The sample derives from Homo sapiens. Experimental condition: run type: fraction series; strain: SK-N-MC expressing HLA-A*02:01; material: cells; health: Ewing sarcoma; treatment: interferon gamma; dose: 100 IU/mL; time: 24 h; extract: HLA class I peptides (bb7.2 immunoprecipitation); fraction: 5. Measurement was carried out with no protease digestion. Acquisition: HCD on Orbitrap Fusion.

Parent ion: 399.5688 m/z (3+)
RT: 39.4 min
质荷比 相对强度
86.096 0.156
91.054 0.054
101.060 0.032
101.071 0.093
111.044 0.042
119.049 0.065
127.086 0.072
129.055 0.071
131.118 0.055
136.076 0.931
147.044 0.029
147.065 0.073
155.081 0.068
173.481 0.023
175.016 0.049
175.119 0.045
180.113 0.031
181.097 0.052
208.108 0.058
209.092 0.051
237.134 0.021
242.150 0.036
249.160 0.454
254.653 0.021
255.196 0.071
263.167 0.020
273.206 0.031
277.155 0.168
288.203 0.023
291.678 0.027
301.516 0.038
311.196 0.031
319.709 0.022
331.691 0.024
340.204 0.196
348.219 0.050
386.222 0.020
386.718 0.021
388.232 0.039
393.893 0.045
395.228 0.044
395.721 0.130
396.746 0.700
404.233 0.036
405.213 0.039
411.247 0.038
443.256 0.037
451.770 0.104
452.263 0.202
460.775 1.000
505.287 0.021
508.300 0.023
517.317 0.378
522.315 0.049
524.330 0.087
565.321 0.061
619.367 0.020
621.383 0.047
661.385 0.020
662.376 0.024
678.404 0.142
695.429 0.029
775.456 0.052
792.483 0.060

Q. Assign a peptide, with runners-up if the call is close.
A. YLQPGPPRRL
P(correct): 99%

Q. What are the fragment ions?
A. 288.203: y2+, 319.709: y5++, 695.429: y6+, 348.219: y6++, 792.483: y7+, 396.746: y7++, 460.775: y8++, 517.317: y9++, 277.155: b2+, 405.213: b3+, 524.330: y4-NH3+, 621.383: y5-NH3+, 311.196: y5-NH3++, 678.404: y6-NH3+, 775.456: y7-NH3+, 388.232: y7-NH3++, 452.263: y8-NH3++, 249.160: a2+, 393.893: p-NH3+++, 127.086: PG-CO internal, 155.081: PG internal, 242.150: LQ internal, 505.287: PGPPR internal, 661.385: PGPPRR internal, 86.096: imm(L/I), 101.071: imm(Q), 136.076: imm(Y)

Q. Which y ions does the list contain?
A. y2, y5, y6, y7, y8 and y9.

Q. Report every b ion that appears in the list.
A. b2 and b3.

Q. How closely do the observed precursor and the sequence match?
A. The mass error is +1.7 ppm, as the calculated m/z is 399.5681.

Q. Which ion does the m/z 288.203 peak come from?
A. The ion y2+ accounts for m/z 288.203: the last 2 residues (RL), charge 1+.